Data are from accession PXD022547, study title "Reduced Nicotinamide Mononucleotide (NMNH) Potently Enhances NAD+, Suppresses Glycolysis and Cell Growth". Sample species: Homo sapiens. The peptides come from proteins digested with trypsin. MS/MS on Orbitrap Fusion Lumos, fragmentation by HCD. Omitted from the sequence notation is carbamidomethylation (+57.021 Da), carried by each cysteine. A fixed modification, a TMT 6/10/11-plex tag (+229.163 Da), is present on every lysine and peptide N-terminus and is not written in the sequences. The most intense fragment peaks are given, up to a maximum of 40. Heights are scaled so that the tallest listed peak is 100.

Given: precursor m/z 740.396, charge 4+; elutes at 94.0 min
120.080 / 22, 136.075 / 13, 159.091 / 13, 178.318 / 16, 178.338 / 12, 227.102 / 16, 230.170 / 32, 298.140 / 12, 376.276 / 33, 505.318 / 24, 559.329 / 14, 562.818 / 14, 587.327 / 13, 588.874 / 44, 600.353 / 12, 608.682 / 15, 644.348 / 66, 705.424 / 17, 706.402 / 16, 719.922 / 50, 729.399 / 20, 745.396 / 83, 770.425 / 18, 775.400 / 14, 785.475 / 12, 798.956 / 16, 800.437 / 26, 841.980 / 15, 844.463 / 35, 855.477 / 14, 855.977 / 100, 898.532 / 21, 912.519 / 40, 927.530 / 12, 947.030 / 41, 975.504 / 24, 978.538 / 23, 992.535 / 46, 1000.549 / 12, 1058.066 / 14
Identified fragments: 587.33 y6, 644.35 y7 +G, 745.40 y8 +T, 844.46 y9 +V, 975.50 y10 +M, 559.33 b3 +ITD, 706.40 b4 +F, 588.87 b6++ +IK, 719.92 b8++ +FD, 798.96 b10++ +TG, 855.98 b11++ +N, 912.52 b12++ +L, 992.54 b13++ +C, 120.08 immonium F, 230.17 cleaved tag
Interpretation: ITDFIKFDTGNLCMVTGGANLGR
P(correct): 0.99
Modified residues: only the fixed ones
Cleavages seen: 12 of 22
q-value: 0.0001
Protein match: Small ribosomal subunit protein eS4, X isoform (RPS4X, P62701)
Protein positions: 169-191
Observed mass: 2957.555 Da
Order not shown by the fragments: I1-D3, I5-K6, F7-D8, T9-G10, G18-R23